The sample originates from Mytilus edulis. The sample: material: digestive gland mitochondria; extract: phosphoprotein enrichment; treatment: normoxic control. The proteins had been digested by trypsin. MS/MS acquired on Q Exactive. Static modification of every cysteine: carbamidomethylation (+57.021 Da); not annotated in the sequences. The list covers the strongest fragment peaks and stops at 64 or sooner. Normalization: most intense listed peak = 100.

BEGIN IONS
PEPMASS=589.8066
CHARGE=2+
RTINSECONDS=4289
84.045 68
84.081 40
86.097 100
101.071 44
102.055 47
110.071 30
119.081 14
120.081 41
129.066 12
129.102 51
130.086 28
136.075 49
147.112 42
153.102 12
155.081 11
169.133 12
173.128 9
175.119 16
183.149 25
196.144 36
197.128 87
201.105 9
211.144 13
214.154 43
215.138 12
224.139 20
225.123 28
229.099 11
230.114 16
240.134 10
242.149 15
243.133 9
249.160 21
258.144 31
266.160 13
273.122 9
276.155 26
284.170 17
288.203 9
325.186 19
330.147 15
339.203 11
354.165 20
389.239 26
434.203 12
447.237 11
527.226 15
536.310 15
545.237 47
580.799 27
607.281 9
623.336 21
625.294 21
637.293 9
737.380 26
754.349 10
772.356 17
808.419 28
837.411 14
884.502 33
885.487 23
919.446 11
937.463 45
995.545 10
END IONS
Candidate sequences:
  QLEANSFLEK	99%
Elemental formula: C52H83N13O18 | Theoretical neutral mass: 1177.5979 Da | Intensity explained: 57% | Bond coverage: 8 of 9 | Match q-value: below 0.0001 | Protein match: Proteasome subunit alpha type (MEDL_52986, A0A8S3UDH9) | Precursor neutral mass: 1177.599 Da | Order not fixed by the main ion series: Q1-L2
Annotation:
mz,ion
84.045,imm E-H2O
84.081,imm K-NH3
86.097,imm L/I
101.071,a1
102.055,imm E
120.081,imm F
129.102,y1-H2O
130.086,y1-NH3
147.112,y1
214.154,a2
215.138,internal-LE-CO
224.139,b2-H2O
225.123,b2-NH3
242.149,b2
243.133,internal-LE
258.144,y2-H2O
276.155,y2
354.165,b3-NH3
389.239,y3
536.310,y4
580.799,precursor-H2O++
623.336,y5
625.294,b6-H2O
737.380,y6
772.356,b7-H2O
808.419,y7
919.446,y8-H2O
937.463,y8